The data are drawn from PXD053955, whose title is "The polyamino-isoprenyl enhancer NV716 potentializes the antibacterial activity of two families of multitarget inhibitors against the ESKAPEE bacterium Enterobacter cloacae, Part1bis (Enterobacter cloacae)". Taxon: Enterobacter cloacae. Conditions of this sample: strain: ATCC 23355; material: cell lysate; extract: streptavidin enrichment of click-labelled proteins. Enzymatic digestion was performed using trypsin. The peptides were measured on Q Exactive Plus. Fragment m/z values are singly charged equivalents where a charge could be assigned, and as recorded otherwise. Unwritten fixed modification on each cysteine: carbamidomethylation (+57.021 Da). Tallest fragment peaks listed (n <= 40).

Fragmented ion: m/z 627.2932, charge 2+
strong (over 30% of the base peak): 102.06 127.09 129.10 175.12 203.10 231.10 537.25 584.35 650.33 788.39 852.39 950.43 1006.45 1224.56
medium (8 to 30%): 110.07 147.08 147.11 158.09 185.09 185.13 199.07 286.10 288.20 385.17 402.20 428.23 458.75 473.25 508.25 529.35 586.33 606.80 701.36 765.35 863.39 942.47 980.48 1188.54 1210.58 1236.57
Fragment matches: y1 = 175.12 | y5 = 537.25 | y6 = 650.33 | y7 = 765.35 | y8 = 852.39 | b2 = 231.10 | b3 = 402.20 | y1-NH3 = 158.09 | y5-CH4SO = 473.25 | y6-CH4SO = 586.33 | y7-CH4SO = 701.36 | y8-CH4SO = 788.39 | y9-NH3 = 1006.45 | b3-NH3 = 385.17 | a2 = 203.10 | immonium E = 102.06
Suggested sequence: TEK(+43.01)SDLGGTM(+15.99)R
Estimated confidence: 75%
Next best: (+43.01)-TEKSDLGGTM(+15.99)R (15%)
Localization is not certain.
Measured neutral mass: 1252.572 Da